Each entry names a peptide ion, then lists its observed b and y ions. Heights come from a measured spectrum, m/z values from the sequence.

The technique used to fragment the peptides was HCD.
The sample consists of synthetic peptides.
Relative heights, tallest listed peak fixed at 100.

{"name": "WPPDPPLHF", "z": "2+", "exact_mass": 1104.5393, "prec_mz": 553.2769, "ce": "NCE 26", "data": [[166.086, 36, "y1"], [257.145, 2, "y4++"], [284.139, 39, "b2"], [303.145, 7, "y2"], [381.192, 1, "b3"], [411.711, 16, "y7++"], [460.237, 88, "y8++"], [470.737, 9, "b8++"], [496.219, 10, "b4"], [513.282, 2, "y4"], [610.335, 100, "y5"], [725.362, 3, "y6"], [803.409, 4, "b7"], [822.414, 89, "y7"], [919.467, 12, "y8"], [940.468, 10, "b8"]]}

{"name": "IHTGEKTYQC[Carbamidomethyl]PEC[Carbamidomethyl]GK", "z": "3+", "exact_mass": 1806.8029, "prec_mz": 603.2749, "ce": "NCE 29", "data": [[147.113, 8, "y1"], [204.134, 8, "y2"], [251.150, 53, "b2"], [352.198, 7, "b3"], [364.165, 13, "y3"], [375.649, 2, "y6++"], [493.208, 3, "y4"], [529.767, 2, "b9++"], [538.262, 2, "b5"], [590.260, 33, "y5"], [609.782, 2, "b10++"], [635.781, 9, "y10++"], [700.303, 2, "y11++"], [728.813, 19, "y12++"], [750.291, 22, "y6"], [779.337, 100, "y13++"], [847.867, 9, "y14++"], [878.349, 6, "y7"], [1041.413, 9, "y8"], [1142.460, 9, "y9"], [1270.555, 2, "y10"]]}

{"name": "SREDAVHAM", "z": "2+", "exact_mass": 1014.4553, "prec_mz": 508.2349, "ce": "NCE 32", "data": [[150.058, 6, "y1"], [221.095, 6, "y2"], [358.154, 11, "y3"], [398.191, 53, "b7++"], [433.709, 13, "b8++"], [488.210, 10, "b4"], [559.247, 23, "b5"], [658.315, 100, "b6"], [795.374, 7, "b7"]]}

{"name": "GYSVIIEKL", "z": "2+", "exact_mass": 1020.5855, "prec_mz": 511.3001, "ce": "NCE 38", "data": [[132.102, 7, "y1"], [221.092, 60, "b2"], [260.197, 100, "y2"], [308.124, 35, "b3"], [389.239, 51, "y3"], [407.193, 3, "b4"], [502.324, 39, "y4"], [520.277, 2, "b5"], [615.408, 32, "y5"], [714.476, 5, "y6"], [801.508, 11, "y7"]]}

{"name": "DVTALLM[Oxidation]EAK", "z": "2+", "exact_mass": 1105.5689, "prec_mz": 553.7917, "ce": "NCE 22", "data": [[147.113, 6, "y1"], [215.103, 50, "b2"], [218.150, 3, "y2"], [316.150, 24, "b3"], [347.193, 5, "y3"], [360.702, 4, "y6++"], [387.187, 17, "b4"], [396.220, 2, "y7++"], [446.744, 76, "y8++"], [494.228, 21, "y4"], [496.278, 2, "y9++"], [500.271, 22, "b5"], [607.312, 48, "y5"], [613.356, 5, "b6"], [720.396, 53, "y6"], [760.391, 3, "b7"], [791.433, 46, "y7"], [892.481, 100, "y8"], [960.471, 4, "b9"]]}

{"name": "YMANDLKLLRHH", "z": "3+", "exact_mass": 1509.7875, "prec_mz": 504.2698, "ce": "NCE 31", "data": [[156.077, 47, "y1"], [293.136, 3, "y2"], [295.111, 10, "b2"], [338.206, 1, "y5++"], [366.148, 2, "b3"], [402.254, 4, "y6++"], [449.237, 7, "y3"], [458.796, 16, "y7++"], [516.309, 6, "y8++"], [562.321, 9, "y4"], [573.331, 12, "y9++"], [595.218, 1, "b5"], [608.849, 100, "y10++"], [674.369, 49, "y11++"], [678.366, 2, "b11++"], [803.500, 8, "y6"], [916.584, 2, "y7"], [1031.611, 1, "y8"]]}

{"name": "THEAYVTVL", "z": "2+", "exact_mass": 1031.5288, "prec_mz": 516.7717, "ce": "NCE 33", "data": [[132.102, 46, "y1"], [231.170, 46, "y2"], [239.114, 33, "b2"], [301.632, 2, "b5++"], [332.218, 2, "y3"], [351.166, 2, "b6++"], [368.156, 38, "b3"], [439.194, 59, "b4"], [602.257, 100, "b5"], [701.325, 51, "b6"], [802.373, 37, "b7"], [901.441, 4, "b8"]]}

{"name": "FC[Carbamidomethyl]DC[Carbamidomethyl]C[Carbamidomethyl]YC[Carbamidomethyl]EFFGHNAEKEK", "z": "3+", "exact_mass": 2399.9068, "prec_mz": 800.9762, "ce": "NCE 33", "data": [[147.113, 31, "y1"], [276.155, 39, "y2"], [308.106, 95, "b2"], [404.250, 37, "y3"], [423.133, 36, "b3"], [428.220, 15, "y7++"], [456.730, 14, "y8++"], [530.265, 23, "y9++"], [533.293, 24, "y4"], [583.164, 5, "b4"], [603.799, 11, "y10++"], [604.330, 29, "y5"], [668.320, 8, "y11++"], [718.373, 66, "y6"], [748.335, 49, "y12++"], [829.867, 58, "y13++"], [855.432, 35, "y7"], [906.258, 11, "b6"], [909.882, 66, "y14++"], [912.453, 100, "y8"], [989.898, 56, "y15++"], [1047.411, 93, "y16++"], [1059.522, 70, "y9"], [1127.427, 22, "y17++"], [1127.908, 28, "b17++"], [1206.590, 42, "y10"], [1335.633, 27, "y11"], [1495.663, 28, "y12"]]}

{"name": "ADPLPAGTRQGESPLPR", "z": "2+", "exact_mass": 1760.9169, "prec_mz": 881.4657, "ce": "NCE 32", "data": [[272.172, 1, "y2"], [284.124, 2, "b3"], [569.341, 3, "y5"], [683.365, 3, "y13++"], [788.434, 100, "y15++"], [1007.527, 2, "b10"]]}